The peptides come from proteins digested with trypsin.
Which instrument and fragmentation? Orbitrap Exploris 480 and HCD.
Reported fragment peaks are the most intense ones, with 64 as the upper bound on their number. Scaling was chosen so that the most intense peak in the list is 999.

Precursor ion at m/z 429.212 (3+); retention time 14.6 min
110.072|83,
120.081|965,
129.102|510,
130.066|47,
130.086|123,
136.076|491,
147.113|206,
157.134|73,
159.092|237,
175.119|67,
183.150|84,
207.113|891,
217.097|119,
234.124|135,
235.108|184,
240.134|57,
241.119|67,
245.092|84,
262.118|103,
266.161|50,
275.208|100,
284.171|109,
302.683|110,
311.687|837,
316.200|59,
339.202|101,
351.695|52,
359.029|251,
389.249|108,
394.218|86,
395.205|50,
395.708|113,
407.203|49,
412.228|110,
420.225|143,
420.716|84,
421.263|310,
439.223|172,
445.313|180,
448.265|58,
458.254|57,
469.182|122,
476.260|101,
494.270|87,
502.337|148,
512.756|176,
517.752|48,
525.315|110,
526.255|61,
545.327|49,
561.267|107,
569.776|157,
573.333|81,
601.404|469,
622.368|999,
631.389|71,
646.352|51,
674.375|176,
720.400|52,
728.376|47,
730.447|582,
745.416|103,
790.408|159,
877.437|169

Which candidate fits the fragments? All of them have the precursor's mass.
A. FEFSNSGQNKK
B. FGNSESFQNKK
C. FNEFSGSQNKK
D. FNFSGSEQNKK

Option D, FNFSGSEQNKK.

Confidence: 0.99
Annotated peaks: 120.081 is imm F; 129.102 is y1-H2O; 147.113 is y1; 512.756 is y9^2; 439.223 is y8^2; 877.437 is y8; 790.408 is y7; 569.776 is y10^2; 234.124 is a2; 130.086 is y1-NH3; 395.708 is y7^2; 389.249 is y3; 561.267 is y10-NH3^2; 262.118 is b2; 275.208 is y2; 245.092 is b2-NH3; 646.352 is y5